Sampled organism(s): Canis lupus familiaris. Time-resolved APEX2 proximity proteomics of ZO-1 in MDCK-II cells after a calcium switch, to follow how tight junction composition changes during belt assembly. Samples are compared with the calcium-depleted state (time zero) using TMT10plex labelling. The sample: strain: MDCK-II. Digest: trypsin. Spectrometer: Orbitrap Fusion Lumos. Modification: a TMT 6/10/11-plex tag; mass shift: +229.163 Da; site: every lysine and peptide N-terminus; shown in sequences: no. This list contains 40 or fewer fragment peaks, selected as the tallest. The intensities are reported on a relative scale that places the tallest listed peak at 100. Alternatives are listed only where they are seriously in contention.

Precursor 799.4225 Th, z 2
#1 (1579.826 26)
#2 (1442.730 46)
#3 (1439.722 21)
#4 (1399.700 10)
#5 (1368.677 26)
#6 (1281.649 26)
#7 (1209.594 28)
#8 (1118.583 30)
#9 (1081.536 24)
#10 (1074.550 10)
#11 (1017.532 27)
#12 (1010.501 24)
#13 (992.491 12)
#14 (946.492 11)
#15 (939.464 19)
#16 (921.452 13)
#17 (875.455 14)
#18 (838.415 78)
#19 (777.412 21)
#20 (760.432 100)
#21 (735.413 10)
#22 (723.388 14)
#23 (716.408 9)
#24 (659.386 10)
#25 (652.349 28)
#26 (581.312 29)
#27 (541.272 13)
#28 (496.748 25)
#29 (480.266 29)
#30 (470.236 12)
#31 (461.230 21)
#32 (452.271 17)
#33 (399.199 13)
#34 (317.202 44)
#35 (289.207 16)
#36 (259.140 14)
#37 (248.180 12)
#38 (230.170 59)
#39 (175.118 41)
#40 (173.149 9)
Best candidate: SYTAADTAAQITR
Confidence in the match: confident
PTMs: only the fixed ones | Intensity explained: 71% | Backbone bonds with an ion: 11 of 12 | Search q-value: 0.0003 | Order not fixed by the main ion series: I11-T12
Peak assignments: 175.118: y1, 659.386: y6, 760.432: y7, 875.455: y8, 946.492: y9, 1017.532: y10, 1118.583: y11, 1281.649: y12, 317.202: b1, 480.266: b2, 581.312: b3, 652.349: b4, 723.388: b5, 838.415: b6, 939.464: b7, 1010.501: b8, 1081.536: b9, 1209.594: b10, 259.140: y2-NH3, 921.452: b7-H2O, 992.491: b8-H2O, 289.207: a1, 452.271: a2, 230.170: intact tag